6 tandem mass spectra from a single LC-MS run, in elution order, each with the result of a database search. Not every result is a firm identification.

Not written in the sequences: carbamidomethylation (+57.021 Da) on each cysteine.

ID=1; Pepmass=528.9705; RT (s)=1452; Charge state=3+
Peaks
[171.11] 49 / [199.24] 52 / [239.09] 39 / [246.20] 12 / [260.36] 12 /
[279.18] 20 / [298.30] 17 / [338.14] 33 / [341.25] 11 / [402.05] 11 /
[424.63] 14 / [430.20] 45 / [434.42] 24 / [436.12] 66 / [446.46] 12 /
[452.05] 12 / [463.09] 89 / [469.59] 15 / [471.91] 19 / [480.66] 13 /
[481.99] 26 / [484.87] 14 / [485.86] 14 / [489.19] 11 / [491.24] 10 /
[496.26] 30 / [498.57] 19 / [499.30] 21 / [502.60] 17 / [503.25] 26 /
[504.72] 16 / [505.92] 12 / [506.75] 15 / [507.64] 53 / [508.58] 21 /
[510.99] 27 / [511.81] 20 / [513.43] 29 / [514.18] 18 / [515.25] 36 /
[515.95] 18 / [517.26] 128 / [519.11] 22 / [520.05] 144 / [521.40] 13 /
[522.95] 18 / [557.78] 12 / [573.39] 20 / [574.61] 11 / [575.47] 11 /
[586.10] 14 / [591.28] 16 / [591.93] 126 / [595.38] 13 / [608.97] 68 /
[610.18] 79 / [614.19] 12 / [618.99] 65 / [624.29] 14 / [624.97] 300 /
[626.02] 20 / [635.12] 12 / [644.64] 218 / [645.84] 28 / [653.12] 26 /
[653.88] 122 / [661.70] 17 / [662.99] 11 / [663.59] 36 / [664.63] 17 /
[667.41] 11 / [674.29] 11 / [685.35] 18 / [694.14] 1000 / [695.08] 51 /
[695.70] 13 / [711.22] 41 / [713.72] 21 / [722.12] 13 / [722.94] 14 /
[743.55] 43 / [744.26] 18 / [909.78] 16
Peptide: unidentified

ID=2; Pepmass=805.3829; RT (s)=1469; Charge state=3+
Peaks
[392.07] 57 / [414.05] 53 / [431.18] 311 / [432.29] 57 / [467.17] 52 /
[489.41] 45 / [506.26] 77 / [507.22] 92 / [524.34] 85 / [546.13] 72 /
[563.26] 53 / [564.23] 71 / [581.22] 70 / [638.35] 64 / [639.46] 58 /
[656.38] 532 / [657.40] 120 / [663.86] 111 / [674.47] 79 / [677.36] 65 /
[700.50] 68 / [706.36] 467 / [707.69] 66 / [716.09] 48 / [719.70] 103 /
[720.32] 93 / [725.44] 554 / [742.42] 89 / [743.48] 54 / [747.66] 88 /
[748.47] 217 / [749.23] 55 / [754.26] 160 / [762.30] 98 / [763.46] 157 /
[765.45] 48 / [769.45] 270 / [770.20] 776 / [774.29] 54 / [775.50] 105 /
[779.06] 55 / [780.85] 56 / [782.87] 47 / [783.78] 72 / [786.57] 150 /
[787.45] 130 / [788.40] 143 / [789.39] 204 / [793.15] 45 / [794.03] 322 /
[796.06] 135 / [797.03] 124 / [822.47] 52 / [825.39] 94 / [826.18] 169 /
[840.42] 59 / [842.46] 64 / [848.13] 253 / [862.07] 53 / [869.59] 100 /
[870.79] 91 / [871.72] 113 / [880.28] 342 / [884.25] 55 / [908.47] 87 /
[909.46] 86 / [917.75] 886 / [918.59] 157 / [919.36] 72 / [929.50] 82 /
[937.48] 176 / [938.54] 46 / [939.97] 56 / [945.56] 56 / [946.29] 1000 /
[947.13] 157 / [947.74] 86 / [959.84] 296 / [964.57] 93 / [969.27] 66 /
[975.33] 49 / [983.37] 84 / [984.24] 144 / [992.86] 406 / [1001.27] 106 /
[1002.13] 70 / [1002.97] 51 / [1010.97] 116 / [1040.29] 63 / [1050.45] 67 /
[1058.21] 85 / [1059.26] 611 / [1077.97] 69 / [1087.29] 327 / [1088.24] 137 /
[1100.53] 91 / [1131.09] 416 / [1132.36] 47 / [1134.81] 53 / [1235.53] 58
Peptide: GPSGPQGPSGPP[Oxidation]GPKGNSGEPGAP[Oxidation]GNK (likely, 65%)
Fragment matches: {"431.18": "y4", "432.29": "y4 13C", "506.26": "b6-H2O", "507.22": "b6-NH3", "524.34": "b6", "563.26": "b7-H2O", "564.23": "b7-NH3", "581.22": "b7", "638.35": "y7-H2O", "656.38": "y7", "657.40": "y7 13C", "706.36": "y23³⁺", "725.44": "y24³⁺", "754.26": "y25³⁺", "765.45": "b9", "822.47": "b10", "825.39": "y18²⁺ or y9-NH3", "842.46": "y9", "880.28": "b20²⁺", "917.75": "y20²⁺", "929.50": "y10", "946.29": "y21²⁺", "992.86": "b23²⁺", "1087.29": "y24²⁺", "1100.53": "y12"}

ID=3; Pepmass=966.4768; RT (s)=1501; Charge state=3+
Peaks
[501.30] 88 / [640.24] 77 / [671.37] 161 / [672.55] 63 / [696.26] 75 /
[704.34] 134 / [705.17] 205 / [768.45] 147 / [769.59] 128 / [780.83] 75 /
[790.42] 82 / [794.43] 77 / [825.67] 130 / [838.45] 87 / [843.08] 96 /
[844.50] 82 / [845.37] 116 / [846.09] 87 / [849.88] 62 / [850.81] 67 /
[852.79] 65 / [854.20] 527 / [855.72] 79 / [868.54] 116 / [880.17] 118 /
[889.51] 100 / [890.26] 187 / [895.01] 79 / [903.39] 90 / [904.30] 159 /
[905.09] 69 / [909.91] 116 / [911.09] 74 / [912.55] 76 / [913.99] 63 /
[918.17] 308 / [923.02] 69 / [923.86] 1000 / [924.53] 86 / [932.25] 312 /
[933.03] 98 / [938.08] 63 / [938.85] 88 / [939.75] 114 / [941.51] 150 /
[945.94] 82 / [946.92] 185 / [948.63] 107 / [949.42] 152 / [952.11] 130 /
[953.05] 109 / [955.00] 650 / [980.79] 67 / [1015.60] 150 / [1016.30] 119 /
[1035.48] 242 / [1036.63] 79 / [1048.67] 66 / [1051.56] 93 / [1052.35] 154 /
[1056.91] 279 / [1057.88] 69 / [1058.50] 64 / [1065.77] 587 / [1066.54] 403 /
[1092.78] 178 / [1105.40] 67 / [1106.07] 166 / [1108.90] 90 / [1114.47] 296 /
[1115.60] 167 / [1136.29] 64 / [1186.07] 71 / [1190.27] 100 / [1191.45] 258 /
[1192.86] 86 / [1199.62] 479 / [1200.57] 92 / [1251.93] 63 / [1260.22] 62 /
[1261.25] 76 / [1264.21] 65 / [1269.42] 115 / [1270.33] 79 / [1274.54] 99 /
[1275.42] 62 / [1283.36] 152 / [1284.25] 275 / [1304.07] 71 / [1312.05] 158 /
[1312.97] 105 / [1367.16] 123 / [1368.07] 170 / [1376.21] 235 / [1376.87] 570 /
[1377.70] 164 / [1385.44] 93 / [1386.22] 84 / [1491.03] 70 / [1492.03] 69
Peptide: EGGKGPRGETGPAGRP[Oxidation]GEVGPP[Oxidation]GPP[Oxidation]GPAGEK (likely, 65%)
Fragment matches: {"501.30": "y5", "671.37": "y7", "672.55": "y7 13C", "704.34": "b15²⁺", "768.45": "y8", "852.79": "y18²⁺", "854.20": "b18²⁺", "868.54": "b9", "903.39": "b19²⁺", "918.17": "b30³⁺", "923.02": "b20-H2O²⁺", "923.86": "y30³⁺", "932.25": "b20²⁺", "980.79": "b21²⁺", "1015.60": "y22²⁺", "1035.48": "y11", "1036.63": "y11 13C", "1065.77": "b23²⁺", "1108.90": "y24²⁺", "1114.47": "b24²⁺", "1190.27": "b26-H2O²⁺", "1191.45": "y13", "1283.36": "b28²⁺", "1312.05": "b29²⁺"}

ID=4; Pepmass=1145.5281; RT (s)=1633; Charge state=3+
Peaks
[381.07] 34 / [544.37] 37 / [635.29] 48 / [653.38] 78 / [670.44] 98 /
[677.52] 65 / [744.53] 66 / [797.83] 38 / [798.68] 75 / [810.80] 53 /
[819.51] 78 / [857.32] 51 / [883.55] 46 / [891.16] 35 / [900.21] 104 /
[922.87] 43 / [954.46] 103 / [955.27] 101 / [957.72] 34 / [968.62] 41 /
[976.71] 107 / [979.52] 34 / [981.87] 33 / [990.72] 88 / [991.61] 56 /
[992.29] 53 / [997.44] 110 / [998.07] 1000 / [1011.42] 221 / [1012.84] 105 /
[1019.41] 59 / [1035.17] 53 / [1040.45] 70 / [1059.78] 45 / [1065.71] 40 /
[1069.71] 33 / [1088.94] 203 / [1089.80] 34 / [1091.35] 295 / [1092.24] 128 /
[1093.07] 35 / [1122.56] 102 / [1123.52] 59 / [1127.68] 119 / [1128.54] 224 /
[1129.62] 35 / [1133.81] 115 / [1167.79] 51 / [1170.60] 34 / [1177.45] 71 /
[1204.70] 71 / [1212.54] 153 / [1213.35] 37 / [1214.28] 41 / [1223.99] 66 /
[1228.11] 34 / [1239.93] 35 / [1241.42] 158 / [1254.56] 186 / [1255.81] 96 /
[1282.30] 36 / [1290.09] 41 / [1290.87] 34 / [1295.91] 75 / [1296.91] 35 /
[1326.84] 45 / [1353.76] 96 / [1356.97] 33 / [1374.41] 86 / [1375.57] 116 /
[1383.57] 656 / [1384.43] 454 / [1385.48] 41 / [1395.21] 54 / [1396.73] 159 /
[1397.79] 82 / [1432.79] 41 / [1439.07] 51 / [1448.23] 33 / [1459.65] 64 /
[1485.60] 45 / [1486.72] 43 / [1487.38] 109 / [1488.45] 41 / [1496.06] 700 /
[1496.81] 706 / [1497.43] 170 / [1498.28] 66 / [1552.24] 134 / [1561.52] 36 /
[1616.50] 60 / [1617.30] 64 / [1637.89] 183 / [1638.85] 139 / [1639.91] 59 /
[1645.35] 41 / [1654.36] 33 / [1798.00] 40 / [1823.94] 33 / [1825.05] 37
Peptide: GNSGEPGAP[Oxidation]GNKGDTGAKGEP[Oxidation]GATGVQGPP[Oxidation]GPAGEEGK (likely, 65%)
Fragment matches: {"653.38": "b8-NH3", "670.44": "b8 or y7-NH3", "744.53": "y8", "857.32": "y9", "954.46": "y10 or b11", "976.71": "y21²⁺", "1011.42": "y11", "1088.94": "y36³⁺", "1091.35": "y24²⁺", "1122.56": "b13-NH3 or y12-NH3", "1212.54": "b27²⁺", "1241.42": "y27²⁺ or b28²⁺", "1254.56": "b14", "1326.84": "y29²⁺", "1374.41": "y30-H2O²⁺ or b31²⁺", "1383.57": "y30²⁺", "1396.73": "y15", "1397.79": "y15 13C", "1487.38": "b34²⁺", "1496.06": "y33²⁺", "1616.50": "b36²⁺", "1637.89": "y18", "1638.85": "y18 13C", "1798.00": "b20", "1823.94": "y20", "1825.05": "y20 13C"}

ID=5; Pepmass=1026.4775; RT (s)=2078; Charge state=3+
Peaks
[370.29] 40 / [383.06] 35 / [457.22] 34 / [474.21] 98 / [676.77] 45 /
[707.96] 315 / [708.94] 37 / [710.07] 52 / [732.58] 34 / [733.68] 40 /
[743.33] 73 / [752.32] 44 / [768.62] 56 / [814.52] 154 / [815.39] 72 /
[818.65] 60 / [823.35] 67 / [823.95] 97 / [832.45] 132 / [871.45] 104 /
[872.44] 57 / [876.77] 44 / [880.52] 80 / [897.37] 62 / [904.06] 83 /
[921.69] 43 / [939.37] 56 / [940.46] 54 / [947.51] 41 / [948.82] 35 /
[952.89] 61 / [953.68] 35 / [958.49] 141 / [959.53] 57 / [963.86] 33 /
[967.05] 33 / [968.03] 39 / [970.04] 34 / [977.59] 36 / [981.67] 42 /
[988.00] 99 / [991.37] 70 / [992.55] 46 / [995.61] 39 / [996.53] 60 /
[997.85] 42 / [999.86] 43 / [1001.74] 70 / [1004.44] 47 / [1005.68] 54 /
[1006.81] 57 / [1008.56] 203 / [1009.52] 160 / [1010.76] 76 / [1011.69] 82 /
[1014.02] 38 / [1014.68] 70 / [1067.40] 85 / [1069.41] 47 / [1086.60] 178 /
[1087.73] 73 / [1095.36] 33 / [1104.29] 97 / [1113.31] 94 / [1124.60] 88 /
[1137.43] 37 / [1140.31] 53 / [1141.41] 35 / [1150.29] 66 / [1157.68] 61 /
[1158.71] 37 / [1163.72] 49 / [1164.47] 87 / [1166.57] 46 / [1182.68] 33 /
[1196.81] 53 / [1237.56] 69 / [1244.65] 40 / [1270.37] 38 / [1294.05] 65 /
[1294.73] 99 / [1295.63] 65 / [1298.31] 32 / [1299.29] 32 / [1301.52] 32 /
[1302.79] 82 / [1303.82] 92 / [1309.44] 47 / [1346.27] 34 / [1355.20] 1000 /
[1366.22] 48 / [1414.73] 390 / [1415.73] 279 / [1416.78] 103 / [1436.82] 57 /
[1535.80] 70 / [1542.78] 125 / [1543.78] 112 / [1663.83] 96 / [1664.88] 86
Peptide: GPSGAP[Oxidation]GPDGNKGEAGAVGAP[Oxidation]GSAGASGP[Oxidation]GGLP[Oxidation]GER (unlikely, 35%)
Fragment matches: {"370.29": "b5", "457.22": "y4-NH3", "474.21": "y4", "707.96": "y16²⁺", "752.32": "b9", "814.52": "y8", "815.39": "y8 13C", "832.45": "b20²⁺", "871.45": "y9", "872.44": "y9 13C", "958.49": "y10", "959.53": "y10 13C", "996.53": "b24²⁺", "1014.02": "y24²⁺", "1086.60": "y12", "1087.73": "y12 13C", "1104.29": "b27²⁺", "1157.68": "y13", "1158.71": "y13 13C", "1163.72": "y27²⁺", "1237.56": "b14", "1244.65": "y14", "1298.31": "y30²⁺", "1302.79": "b32²⁺", "1414.73": "y16", "1415.73": "y16 13C", "1436.82": "b17", "1535.80": "b18", "1542.78": "y18", "1543.78": "y18 13C", "1663.83": "b20", "1664.88": "b20 13C"}

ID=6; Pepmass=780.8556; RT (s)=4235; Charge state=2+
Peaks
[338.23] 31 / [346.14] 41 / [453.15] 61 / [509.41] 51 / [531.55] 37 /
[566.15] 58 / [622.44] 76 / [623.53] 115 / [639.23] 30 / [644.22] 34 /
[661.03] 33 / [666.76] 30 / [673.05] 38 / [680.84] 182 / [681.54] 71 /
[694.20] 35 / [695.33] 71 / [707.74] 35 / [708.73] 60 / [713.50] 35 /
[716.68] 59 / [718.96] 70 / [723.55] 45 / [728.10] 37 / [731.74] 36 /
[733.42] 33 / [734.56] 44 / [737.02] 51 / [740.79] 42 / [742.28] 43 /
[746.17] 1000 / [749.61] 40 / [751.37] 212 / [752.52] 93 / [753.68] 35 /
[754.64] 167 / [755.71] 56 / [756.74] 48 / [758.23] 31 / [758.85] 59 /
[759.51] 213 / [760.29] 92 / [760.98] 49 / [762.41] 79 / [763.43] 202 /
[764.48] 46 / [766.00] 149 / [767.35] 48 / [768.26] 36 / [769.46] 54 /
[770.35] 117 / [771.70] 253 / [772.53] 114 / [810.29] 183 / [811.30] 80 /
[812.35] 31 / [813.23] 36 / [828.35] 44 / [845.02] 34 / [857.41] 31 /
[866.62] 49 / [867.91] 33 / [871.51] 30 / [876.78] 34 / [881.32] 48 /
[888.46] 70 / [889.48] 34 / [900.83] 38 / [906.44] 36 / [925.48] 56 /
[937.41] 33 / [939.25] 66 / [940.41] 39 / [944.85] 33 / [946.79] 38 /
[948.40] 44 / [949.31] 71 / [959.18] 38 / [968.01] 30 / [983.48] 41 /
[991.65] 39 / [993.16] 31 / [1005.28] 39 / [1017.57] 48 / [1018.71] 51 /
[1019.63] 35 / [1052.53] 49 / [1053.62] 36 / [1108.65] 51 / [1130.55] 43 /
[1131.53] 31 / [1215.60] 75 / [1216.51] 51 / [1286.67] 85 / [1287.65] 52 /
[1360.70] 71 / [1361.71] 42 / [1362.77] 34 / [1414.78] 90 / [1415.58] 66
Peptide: SIDDLEDELYAQK, carrying a sodium ion in place of a proton (+21.982 Da) at an undetermined site (probable, 90%)
Fragment matches: {"338.23": "b3", "453.15": "b4", "509.41": "y4", "622.44": "y5", "680.84": "y11²⁺", "695.33": "b6", "733.42": "y6-H2O", "751.37": "y6", "752.52": "y6 13C", "771.70": "parent-H2O²⁺", "810.29": "b7", "811.30": "b7 13C", "1052.53": "b9", "1053.62": "b9 13C", "1108.65": "y9", "1215.60": "b10", "1216.51": "b10 13C", "1286.67": "b11", "1287.65": "b11 13C", "1360.70": "y11", "1361.71": "y11 13C", "1414.78": "b12"}

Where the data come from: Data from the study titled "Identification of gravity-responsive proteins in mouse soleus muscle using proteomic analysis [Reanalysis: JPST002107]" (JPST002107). Species sampled: Mus musculus. Proteomic study of mouse soleus muscle under altered gravity (spaceflight, hypergravity and hindlimb unloading) to find gravity-responsive proteins linked to muscle and bone loss. Muscles from male C57BL/6J mice were analysed against matched controls, and soluble and insoluble protein fractions appear to have been measured separately. Recorded for this sample: strain: C57BL/6J; material: soleus muscle; treatment: hypergravity. The sample was digested using trypsin. Instrument: LTQ Orbitrap Elite. Low-resolution MS/MS; allow 0.5 m/z on fragment masses.